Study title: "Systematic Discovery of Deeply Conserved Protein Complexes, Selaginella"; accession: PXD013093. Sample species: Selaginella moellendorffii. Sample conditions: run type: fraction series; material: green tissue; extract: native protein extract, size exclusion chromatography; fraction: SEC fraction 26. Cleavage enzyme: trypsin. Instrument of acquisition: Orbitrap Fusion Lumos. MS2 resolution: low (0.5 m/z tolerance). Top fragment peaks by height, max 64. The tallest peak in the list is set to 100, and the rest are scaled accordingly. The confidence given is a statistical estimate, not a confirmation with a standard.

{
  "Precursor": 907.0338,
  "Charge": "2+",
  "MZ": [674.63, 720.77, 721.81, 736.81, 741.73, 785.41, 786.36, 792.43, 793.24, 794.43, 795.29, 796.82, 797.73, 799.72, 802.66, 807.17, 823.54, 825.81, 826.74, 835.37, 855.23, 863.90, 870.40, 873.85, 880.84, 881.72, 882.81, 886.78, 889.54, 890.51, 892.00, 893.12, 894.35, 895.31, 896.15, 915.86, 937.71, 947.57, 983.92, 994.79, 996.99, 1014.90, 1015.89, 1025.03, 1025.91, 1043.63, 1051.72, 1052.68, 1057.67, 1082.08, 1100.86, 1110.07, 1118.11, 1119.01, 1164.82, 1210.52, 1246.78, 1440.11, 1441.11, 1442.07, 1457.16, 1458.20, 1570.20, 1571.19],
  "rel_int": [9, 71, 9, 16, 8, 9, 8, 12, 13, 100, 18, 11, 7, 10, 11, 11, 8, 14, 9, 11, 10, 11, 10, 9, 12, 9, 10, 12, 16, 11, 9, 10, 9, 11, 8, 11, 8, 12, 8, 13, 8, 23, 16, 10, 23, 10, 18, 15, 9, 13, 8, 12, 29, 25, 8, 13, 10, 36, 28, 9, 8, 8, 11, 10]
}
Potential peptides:
1) ILFPDNVVLQGLFLPK | 99%
Modified residues: none
Chemical formula: C89H141N19O21
Calculated mass: 1812.0549 Da
Share of listed intensity explained: 41%
Cleavages seen: 8 of 15
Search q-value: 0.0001
Protein's organism: Selaginella moellendorffii
Order not fixed by the main ion series: P4-V7, G11-F13, P15-K16
Peak annotations: {"794.43": "y14(2+)", "720.77": "y13(2+)", "1440.11": "y13", "1441.11": "y13+i", "1014.90": "y9", "1015.89": "y9+i", "994.79": "b9-NH3", "1570.20": "b14", "915.86": "y8", "802.66": "y7", "799.72": "b7", "1571.19": "b14+i", "674.63": "y6", "1458.20": "b13+i", "996.99": "y9-H2O", "983.92": "a9", "1457.16": "b13"}